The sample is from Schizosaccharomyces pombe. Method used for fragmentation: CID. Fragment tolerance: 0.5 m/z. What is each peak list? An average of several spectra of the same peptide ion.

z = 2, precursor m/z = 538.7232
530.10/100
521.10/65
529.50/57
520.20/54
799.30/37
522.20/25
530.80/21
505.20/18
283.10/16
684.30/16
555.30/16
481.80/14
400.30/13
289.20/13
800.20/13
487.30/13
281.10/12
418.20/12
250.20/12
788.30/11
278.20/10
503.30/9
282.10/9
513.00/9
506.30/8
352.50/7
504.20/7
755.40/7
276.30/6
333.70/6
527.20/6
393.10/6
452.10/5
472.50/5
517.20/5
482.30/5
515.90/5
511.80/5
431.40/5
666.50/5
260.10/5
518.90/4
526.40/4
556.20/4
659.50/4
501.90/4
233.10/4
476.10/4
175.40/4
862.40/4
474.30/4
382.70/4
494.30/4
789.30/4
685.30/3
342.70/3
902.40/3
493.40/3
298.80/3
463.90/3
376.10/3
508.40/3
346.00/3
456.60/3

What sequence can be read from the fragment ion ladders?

With a charge of 2+, the precursor at m/z 538.7232 amounts to 1075.432 Da as a neutral molecule.

y series, C-terminal end first, starting from the mass of water plus a proton (19.018):
y2 289.20: +270.18 = maybe N + R; order not shown
y3 418.20: +129.00 = E
y4 555.30: +137.10 = H
y5 684.30: +129.00 = E
y6 799.30: +115.00 = D
Difference between MH+ and the last y ion: 277.14 = maybe N + Y; order not shown

From a start of one proton (1.007), the b ions read from the N-terminal end:
b2 278.20: +277.19 = maybe N + Y; order not shown
b3 393.10: +114.90 = D
b4 522.20: +129.10 = E
b6 788.30: +266.10 = maybe C + Y, or E + H; order not shown
b7 902.40: +114.10 = N
Interval from the last b ion to the full peptide (MH+ less H2O): 156.03 = R

The steps fix [277.19 Da]DEHENR, where a mass stands for residues that they leave open.

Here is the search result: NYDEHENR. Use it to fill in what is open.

277.19 = NY (calculated 277.106)
Its calculated mass is 1075.432 Da, and the precursor gives 1075.432.

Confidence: high, 99%
Peaks accounted for: 250.20 [a2]; 260.10 [b2-H2O]; 278.20 [b2]; 289.20 [y2]; 342.70 [y5++]; 376.10 [b3-NH3]; 393.10 [b3]; 400.30 [y6++ or y3-H2O]; 418.20 [y3]; 481.80 [y7++]; 505.20 [b4-NH3]; 506.30 [b4-NH3 isotope]; 522.20 [b4]; 530.10 [precursor-H2O++]; 555.30 [y4]; 556.20 [y4 isotope]; 684.30 [y5]; 685.30 [y5 isotope]; 788.30 [b6]; 789.30 [b6 isotope]; 799.30 [y6]; 800.20 [y6 isotope]; 902.40 [b7]